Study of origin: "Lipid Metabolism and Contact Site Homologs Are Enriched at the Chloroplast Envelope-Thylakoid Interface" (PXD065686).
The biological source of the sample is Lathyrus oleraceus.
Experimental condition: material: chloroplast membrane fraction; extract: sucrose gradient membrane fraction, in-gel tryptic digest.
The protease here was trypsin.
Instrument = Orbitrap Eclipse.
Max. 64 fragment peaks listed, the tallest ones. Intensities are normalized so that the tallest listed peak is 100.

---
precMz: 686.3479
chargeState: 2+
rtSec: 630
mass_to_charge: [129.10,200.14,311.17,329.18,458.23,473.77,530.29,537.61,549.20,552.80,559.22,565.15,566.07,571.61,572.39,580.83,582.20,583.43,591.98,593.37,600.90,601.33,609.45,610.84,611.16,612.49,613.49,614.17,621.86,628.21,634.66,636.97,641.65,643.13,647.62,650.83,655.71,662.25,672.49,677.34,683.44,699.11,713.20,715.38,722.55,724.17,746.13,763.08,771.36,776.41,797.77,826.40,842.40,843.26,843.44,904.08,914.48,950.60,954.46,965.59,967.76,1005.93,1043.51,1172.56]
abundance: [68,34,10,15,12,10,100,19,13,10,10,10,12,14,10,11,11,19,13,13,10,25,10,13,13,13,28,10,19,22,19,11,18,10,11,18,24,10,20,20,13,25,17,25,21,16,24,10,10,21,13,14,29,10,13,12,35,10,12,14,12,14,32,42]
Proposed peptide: AKEEAQNAPGTQK, firm, 99%
Formula: C56H94N18O22; Calculated mass: 1370.6790 Da; Observed mass: 1370.681 Da; Order not shown by the fragments: P9-K13
Fragment annotation: 530.29 y5, 601.33 y6, 715.38 y7, 843.44 y8, 914.48 y9, 1043.51 y10, 1172.56 y11, 650.83 y12^2, 200.14 b2, 329.18 b3, 458.23 b4, 771.36 b7, 842.40 b8, 129.10 y1-18, 826.40 y8-17, 311.17 b3-18, 677.34 p-18^2